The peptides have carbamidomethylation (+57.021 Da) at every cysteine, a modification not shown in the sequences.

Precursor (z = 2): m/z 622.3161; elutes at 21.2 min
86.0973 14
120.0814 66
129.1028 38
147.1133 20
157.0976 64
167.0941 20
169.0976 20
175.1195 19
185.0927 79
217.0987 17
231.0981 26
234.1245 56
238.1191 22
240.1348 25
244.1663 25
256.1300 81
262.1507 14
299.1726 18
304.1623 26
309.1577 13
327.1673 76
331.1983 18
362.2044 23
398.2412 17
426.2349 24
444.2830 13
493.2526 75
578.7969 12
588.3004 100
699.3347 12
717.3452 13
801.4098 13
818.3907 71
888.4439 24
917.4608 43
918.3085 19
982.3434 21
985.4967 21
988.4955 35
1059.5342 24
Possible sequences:
1. SPAAVTEPETNK, 90%
Theoretical neutral mass: 1242.6092 Da
Precursor mass error: +6.8 ppm
Matched intensity: 65%
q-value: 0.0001
Protein match: Katanin p60 ATPase-containing subunit A1 (KATNA1, O75449)
Protein positions: 170-181
Protein's organism: Homo sapiens
Measured neutral mass: 1242.618 Da
Residues the ladder does not order: P8-E9, T10-N11
Peak identities:
- y1-H2O, 129.1028
- y1, 147.1133
- a2, 157.0976
- internal PA, 169.0976
- b2, 185.0927
- internal TE, 231.0981
- b3-H2O, 238.1191
- internal PAA, 240.1348
- b3, 256.1300
- a4, 299.1726
- b4-H2O, 309.1577
- b4, 327.1673
- y3, 362.2044
- a5, 398.2412
- b5, 426.2349
- y11++, 578.7969
- y5, 588.3004
- y6-H2O, 699.3347
- y6, 717.3452
- y7, 818.3907
- y8, 917.4608
- y9, 988.4955
- y10, 1059.5342
Probably co-isolated: EEPSQNDISPK (2+, m/z 622.30): y2 244.1663, y3 331.1983, y4 444.2830, y7 801.4098, y8 888.4439, y9 985.4967

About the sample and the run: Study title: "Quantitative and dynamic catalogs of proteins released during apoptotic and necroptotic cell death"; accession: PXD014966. Taxon: Homo sapiens. Urea denaturation and sonication, DTT reduction, iodoacetamide alkylation, LysC/trypsin overnight digestion, C18 StageTip cleanup; label-free LC-MS/MS on Orbitrap instruments. Recorded for this sample: time: 1 h; method: label-free. Peptides were produced with trypsin as the protease. The technique used to fragment the peptides was HCD.